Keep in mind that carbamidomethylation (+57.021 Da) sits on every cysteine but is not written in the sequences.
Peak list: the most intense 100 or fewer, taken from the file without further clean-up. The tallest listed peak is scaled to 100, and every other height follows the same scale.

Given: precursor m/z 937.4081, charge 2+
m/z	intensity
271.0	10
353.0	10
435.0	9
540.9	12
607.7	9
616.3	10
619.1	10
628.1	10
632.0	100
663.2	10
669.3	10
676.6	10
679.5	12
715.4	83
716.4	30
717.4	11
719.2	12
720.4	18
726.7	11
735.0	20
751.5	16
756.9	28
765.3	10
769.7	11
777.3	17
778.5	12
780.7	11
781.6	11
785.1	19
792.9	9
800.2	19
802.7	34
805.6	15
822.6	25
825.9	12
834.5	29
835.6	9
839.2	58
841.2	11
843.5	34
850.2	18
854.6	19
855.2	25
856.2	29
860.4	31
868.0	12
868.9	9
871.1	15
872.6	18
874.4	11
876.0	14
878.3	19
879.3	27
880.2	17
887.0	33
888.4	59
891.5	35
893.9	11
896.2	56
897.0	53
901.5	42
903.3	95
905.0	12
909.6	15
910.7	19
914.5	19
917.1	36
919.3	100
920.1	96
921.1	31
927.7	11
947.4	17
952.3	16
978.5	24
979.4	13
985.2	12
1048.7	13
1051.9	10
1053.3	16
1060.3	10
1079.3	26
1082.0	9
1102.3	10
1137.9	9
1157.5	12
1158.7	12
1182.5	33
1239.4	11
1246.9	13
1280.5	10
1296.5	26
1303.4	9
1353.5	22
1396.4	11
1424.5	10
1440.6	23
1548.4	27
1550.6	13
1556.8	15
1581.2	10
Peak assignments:
663.2 y5
720.4 y6 +G
777.3 y7 +G
834.5 y8 +G
891.5 y9 +G
978.5 y10 +S
1182.5 y12 +GF
1239.4 y13 +G
1296.5 y14 +G
1353.5 y15 +G
1440.6 y16 +S
843.5 y19 2+ +SSA
887.0 y20 2+ +S
896.2 b11
874.4 y9-NH3
878.3 b11-H2O
835.6 y8 13C
979.4 y10 13C
Proposed peptides:
- TSSSASGGGGFSGGGGNNM(ox)LR, firm
Molecular formula: C72H116N26O31S; Calculated mass: 1872.8021 Da; Precursor mass error: -0.2 ppm; Share of listed intensity explained: 19%; Backbone bonds with an ion: 13 of 20; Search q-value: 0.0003; Observed mass: 1872.802 Da; Residues the ladder does not order: S3-A5, G10-F11, N17-R21

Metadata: Peptides were produced with trypsin as the protease. The method of fragmentation was CID. Fragment masses are of low resolution, good to about 0.5 m/z.